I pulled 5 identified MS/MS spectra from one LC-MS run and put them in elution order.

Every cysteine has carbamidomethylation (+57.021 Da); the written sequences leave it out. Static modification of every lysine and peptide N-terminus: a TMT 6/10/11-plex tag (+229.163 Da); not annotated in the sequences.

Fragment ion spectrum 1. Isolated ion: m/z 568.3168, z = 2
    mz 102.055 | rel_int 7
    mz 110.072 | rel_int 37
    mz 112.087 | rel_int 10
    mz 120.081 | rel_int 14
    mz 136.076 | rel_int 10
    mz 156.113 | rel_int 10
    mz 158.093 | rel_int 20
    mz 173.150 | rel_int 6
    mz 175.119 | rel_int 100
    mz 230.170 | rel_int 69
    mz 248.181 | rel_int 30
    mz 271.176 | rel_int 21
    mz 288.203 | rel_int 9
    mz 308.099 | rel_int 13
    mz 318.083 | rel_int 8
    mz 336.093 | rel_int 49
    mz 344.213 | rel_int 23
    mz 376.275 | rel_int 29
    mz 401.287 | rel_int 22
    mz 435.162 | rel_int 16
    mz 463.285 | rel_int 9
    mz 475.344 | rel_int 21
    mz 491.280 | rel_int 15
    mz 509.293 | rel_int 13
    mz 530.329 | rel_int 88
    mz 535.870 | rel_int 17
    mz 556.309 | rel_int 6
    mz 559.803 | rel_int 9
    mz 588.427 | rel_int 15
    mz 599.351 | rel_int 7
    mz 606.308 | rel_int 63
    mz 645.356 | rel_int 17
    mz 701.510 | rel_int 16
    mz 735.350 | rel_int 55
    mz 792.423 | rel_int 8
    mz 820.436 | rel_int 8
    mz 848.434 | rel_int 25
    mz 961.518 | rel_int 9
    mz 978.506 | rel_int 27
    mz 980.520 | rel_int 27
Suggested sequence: NFN[Deamidated]EILR
Match confidence: near certain
Explained peaks: y1 at 175.12, y4 at 530.33, cleaved tag at 230.17, b3 at 606.31, b4 at 735.35, b5 at 848.43, b1 at 344.21, y3 at 401.29, y2-NH3 at 271.18, y1-NH3 at 158.09, y5 at 645.36, b2 at 491.28, imm F at 120.08, imm R-NH3 at 112.09, b6 at 961.52, y2 at 288.20, precursor-NH3++ at 559.80, a2 at 463.29, a5 at 820.44, y6 at 792.42, imm E at 102.06

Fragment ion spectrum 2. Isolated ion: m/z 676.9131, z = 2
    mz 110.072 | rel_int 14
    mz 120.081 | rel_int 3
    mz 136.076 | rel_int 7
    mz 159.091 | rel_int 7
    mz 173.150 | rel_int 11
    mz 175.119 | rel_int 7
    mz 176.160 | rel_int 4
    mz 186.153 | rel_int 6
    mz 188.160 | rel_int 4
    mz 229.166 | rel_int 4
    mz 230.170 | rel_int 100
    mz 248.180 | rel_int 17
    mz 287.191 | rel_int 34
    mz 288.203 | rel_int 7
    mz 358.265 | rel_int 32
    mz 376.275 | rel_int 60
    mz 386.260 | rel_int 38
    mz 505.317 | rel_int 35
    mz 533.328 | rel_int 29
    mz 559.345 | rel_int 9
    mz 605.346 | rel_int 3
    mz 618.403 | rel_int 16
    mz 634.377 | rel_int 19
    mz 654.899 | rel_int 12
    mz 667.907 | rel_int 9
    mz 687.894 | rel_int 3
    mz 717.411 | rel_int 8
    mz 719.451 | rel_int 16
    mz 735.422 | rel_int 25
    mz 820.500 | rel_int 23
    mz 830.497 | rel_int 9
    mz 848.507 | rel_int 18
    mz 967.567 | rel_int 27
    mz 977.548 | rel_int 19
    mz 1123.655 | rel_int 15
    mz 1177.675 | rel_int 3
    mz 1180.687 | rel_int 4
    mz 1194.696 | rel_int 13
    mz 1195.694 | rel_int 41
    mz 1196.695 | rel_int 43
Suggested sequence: GVFTTIEK
Match confidence: near certain
Explained peaks: cleaved tag at 230.17, y1 at 376.28, b2 at 386.26, y2 at 505.32, b1 at 287.19, a2 at 358.27, b3 at 533.33, y6 at 967.57, b5 at 735.42, y5 at 820.50, b4 at 634.38, b7 at 977.55, b6 at 848.51, y4 at 719.45, y3 at 618.40, b6-H2O at 830.50, precursor-H2O++ at 667.91, b5-H2O at 717.41, imm F at 120.08

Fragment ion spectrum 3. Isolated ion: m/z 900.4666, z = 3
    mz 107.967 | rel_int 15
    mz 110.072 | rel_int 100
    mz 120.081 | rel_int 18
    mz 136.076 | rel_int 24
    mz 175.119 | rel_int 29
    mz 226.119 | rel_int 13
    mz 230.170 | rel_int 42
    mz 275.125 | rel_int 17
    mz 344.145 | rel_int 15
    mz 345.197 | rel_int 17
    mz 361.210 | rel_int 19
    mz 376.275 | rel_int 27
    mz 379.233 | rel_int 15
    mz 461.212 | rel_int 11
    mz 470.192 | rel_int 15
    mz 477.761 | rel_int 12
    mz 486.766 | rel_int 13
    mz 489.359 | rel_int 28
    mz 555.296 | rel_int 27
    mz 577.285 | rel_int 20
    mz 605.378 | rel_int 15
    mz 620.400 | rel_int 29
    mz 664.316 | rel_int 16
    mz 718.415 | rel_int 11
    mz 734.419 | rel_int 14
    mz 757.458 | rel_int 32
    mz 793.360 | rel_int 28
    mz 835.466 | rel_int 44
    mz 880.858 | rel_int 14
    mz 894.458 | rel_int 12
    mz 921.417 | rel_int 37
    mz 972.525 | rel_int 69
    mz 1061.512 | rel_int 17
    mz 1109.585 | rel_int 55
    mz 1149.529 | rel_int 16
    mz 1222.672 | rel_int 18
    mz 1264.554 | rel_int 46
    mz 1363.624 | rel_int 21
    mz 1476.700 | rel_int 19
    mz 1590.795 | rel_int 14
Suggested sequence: DMTSEQLDDVLIHHTEIVFAR via the M+1 peak
Match confidence: near certain
Explained peaks: imm H at 110.07, y8 at 972.53, y9 at 1109.59, b9 at 1264.55, y7 at 835.47, cleaved tag at 230.17, b6 at 921.42, y1 at 175.12, b5 at 793.36, y9++ at 555.30, b10 at 1363.62, b3 at 577.29, b11 at 1476.70, imm F at 120.08, y10 at 1222.67, internal HH at 275.13, b1 at 345.20, b4 at 664.32, b8 at 1149.53, internal LDD at 344.15, y5 at 605.38, y6 at 734.42, y8++ at 486.77, precursor-NH3+++ at 894.46, y8-H2O++ at 477.76

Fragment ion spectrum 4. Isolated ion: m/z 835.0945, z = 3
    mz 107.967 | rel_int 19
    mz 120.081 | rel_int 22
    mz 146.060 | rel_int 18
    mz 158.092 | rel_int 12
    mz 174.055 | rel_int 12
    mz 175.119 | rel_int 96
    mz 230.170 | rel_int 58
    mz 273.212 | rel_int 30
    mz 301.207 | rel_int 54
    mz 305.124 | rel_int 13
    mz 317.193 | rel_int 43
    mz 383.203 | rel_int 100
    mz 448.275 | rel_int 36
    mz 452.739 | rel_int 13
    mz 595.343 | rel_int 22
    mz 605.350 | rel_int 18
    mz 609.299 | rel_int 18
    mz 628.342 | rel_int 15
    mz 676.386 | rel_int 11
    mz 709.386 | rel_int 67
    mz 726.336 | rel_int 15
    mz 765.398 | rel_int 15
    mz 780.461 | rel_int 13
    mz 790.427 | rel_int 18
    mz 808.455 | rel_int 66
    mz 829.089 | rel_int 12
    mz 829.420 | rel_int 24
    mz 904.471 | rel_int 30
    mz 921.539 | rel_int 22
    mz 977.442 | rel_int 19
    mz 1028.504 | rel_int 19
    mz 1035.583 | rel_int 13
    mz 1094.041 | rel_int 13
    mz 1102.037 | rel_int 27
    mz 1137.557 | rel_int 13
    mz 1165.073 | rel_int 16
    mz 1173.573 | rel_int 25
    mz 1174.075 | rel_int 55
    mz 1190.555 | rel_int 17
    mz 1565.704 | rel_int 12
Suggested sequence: AFFNVINW[Trp->Kynurenin]ANVNDRYEAAR
Match confidence: very likely
Explained peaks: y6++ at 383.20, y1 at 175.12, b4 at 709.39, b5 at 808.46, cleaved tag at 230.17, b1 at 301.21, y3 at 317.19, b2 at 448.28, a1 at 273.21, y18++ at 1102.04, precursor-NH3+++ at 829.42, b6 at 921.54, imm F at 120.08, b3 at 595.34, y17++ at 1028.50, y8-NH3 at 977.44, y5 at 609.30, y10-NH3 at 1190.56, b18++ at 1165.07, y12-NH3++ at 726.34, y6 at 765.40, a5 at 780.46, b16++ at 1094.04, internal NW[Trp->Kynurenin] at 305.12, b7 at 1035.58, y1-NH3 at 158.09, precursor-H2O+++ at 829.09, y13-NH3 at 1565.70

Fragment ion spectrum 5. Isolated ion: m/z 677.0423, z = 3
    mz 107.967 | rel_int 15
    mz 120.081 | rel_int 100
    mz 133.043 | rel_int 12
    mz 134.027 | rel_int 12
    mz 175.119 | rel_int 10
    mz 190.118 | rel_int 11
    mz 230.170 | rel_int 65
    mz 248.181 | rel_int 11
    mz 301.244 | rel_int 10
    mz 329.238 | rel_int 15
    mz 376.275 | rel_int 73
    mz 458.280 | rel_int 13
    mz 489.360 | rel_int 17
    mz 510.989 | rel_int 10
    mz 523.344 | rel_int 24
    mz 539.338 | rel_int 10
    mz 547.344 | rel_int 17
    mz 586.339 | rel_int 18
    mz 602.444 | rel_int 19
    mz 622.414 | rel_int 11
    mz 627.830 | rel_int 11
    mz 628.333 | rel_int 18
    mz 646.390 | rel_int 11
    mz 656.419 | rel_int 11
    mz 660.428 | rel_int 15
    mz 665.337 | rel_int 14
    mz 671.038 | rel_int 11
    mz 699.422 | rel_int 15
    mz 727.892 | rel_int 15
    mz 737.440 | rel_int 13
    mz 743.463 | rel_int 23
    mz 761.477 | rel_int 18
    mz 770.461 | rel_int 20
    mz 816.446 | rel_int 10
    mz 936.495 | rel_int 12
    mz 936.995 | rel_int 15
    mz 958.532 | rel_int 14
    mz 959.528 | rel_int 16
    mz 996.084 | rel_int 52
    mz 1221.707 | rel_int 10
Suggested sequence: LGFLTFCPTNLGTTVR via the M+3 peak
Match confidence: very likely
Explained peaks: imm F at 120.08, cleaved tag at 230.17, b5-H2O at 743.46, b5 at 761.48, b3 at 547.34, y9 M+1 at 959.53, b4 at 660.43, y9 at 958.53, imm C(cam) at 133.04, y6 at 646.39, y1 at 175.12

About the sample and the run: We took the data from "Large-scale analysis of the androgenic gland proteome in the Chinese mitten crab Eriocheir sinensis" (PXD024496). Organism(s): Eriocheir sinensis. Conditions of this sample: material: androgenic gland. Protease: trypsin. Note that the data were acquired on Q Exactive HF with HCD fragmentation.